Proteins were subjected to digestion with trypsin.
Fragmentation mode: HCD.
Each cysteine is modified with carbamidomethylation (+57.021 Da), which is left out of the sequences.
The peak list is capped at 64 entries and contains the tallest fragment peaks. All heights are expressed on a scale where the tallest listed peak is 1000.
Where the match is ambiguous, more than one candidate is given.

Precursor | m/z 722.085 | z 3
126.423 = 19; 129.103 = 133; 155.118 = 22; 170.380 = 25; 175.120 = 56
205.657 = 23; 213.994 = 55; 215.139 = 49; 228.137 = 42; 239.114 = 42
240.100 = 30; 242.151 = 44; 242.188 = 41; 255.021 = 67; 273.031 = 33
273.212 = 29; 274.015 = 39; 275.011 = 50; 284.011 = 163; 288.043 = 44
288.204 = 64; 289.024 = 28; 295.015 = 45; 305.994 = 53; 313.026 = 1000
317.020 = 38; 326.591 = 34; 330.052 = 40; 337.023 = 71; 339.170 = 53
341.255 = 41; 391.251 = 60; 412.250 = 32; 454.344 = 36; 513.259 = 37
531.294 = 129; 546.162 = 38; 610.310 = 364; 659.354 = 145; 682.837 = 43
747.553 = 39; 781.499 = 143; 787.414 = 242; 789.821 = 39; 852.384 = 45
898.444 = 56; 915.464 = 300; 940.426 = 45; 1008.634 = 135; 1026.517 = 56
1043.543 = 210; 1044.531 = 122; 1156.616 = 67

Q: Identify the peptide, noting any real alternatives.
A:
1. LKVIAQQVQLQQQQEQVR, 99%

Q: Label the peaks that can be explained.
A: y1 (175.120), y4 (531.294), y5 (659.354), y6 (787.414), y7 (915.464), y8 (1043.543), y9 (1156.616), b2 (242.188), b3 (341.255), b4 (454.344), b7 (781.499), b7++ (391.251), b9 (1008.634), y7-NH3 (898.444), y8-NH3 (1026.517), y8-H2O++ (513.259)

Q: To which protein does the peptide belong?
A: Transcription factor AP-4 (TFAP4, Q01664), residues 188 to 205.